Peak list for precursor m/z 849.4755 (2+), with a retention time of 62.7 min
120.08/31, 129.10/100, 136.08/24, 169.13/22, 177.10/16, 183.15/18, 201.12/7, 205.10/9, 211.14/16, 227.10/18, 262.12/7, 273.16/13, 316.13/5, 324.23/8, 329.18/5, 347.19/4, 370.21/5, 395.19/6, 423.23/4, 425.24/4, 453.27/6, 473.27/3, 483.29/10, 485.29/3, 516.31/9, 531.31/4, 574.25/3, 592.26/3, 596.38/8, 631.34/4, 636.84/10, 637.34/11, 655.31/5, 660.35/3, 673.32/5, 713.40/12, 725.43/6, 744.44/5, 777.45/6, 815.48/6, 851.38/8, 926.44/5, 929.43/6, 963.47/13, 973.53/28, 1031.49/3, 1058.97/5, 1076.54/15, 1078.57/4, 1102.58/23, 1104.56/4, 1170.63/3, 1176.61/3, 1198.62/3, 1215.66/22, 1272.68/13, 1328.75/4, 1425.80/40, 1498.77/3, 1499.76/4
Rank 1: SGKPILEGTALDEVLR (prob. 0.99)
Calculated monoisotopic mass: 1696.9359 Da
Bonds covered: 8 of 15
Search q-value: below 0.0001
Protein match: HAUS augmin-like complex subunit 3 (Haus3, Q8QZX2)
Protein positions: 67-82
Species: Mus musculus
Marked peaks: b3 (273.16) | int(PIL) (324.23) | b4 (370.21) | int(PILE) (453.27) | b5 (483.29) | y4 (516.31) | b6 (596.38) | y5 (631.34) | y13++ (713.40) | b7 (725.43) | y14++ (777.45) | y9 (973.53) | y10 (1102.58) | y11-NH3 (1198.62) | y11 (1215.66) | y12 (1328.75) | y13 (1425.80)

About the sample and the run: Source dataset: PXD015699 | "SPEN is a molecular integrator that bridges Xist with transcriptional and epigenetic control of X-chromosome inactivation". The material is from Mus musculus. The sample was digested using trypsin. Fragment spectra were generated by HCD and measured on Q Exactive HF-X.